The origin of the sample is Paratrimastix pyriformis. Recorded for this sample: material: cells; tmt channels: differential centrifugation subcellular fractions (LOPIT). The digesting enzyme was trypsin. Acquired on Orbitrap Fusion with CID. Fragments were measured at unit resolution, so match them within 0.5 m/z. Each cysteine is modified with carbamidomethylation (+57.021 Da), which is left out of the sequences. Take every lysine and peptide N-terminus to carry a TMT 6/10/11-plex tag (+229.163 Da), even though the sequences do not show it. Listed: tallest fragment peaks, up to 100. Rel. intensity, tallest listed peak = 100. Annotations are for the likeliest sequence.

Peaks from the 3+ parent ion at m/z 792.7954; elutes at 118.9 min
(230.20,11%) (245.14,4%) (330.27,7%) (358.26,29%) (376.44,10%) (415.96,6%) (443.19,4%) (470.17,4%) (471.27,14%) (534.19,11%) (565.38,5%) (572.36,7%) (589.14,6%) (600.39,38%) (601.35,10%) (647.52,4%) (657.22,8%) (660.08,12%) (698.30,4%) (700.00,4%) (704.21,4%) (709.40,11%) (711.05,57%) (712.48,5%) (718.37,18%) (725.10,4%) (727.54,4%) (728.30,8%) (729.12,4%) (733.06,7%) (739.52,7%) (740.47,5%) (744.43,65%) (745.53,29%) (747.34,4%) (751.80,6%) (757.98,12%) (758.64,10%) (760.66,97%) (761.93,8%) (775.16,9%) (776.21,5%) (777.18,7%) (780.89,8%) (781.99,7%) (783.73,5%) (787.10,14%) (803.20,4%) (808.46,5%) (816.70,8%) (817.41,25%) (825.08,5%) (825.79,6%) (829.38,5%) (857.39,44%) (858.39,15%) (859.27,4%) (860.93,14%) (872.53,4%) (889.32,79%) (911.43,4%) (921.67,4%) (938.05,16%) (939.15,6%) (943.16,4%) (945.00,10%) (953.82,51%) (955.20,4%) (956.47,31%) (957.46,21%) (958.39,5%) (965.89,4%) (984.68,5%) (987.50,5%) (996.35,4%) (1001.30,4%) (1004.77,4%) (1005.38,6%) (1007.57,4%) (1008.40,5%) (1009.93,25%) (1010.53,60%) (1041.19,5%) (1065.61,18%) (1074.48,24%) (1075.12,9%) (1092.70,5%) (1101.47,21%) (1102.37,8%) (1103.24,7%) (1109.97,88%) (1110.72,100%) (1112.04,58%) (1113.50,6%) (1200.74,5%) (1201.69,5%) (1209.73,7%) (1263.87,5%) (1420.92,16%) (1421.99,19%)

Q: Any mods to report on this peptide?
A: None.

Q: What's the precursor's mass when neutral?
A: Mass (neutral) 2375.364 Da, computed as (m/z − 1.00728) × 3.

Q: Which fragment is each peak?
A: 330.27 a1 | 358.26 b1 | 376.44 y1 | 471.27 b2 | 534.19 y3 | 572.36 a3 | 600.39 b3 | 601.35 b3 isotope | 647.52 y4 | 711.05 y10 2+ | 728.30 b5 | 729.12 b5 isotope | 744.43 y5 | 745.53 y5 isotope | 760.66 y11 2+ | 787.10 prec-H2O 3+ | 817.41 b12 2+ | 825.08 y12 2+ | 857.39 b6 | 858.39 b6 isotope | 860.93 y13 2+ | 889.32 y14 2+ | 945.00 y15-NH3 2+ or y15-H2O 2+ | 953.82 y15 2+ | 956.47 b7 | 957.46 b7 isotope | 1010.53 y16 2+ | 1200.74 b9 | 1420.92 y10

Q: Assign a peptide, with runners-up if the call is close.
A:
* QLEGAEVPFYLRPLSAK (confidence 99%)

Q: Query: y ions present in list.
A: y1, y3, y4, y5, y10, y11, y12, y13, y14, y15 and y16.

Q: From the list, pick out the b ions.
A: b1, b2, b3, b5, b6, b7, b9 and b12.